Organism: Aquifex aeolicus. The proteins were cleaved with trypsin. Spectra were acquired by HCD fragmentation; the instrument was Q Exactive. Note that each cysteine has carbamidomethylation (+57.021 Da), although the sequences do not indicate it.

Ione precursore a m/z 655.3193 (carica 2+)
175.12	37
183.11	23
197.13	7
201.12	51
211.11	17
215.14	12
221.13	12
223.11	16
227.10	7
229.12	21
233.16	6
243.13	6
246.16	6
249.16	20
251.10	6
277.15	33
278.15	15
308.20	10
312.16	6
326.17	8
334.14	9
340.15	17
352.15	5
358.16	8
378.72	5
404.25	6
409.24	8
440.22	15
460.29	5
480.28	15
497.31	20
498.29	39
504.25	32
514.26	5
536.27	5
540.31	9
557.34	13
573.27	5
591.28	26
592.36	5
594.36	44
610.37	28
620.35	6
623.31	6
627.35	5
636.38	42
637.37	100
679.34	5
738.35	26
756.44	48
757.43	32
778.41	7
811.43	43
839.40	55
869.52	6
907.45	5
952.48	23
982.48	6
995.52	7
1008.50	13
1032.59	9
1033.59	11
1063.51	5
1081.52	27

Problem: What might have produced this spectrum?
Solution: EVELTFSPEMK
Estimated confidence: confident, 99%
Next best: none found

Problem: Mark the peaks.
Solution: y7 839.40; a2 201.12; y4 504.25; y9 1081.52; y6 738.35; y5 591.28; y8 952.48; b2 229.12; b3-H2O 340.15; b2-H2O 211.11; y2 278.15; b3 358.16; y9-H2O 1063.51; y5-H2O 573.27
Probably co-isolated: IYYIPATQIAR/2 at m/z 654.87, with y1 175.12; y2 246.16; b2 277.15; b3 440.22; y7 756.44; y8 869.52; y9 1032.59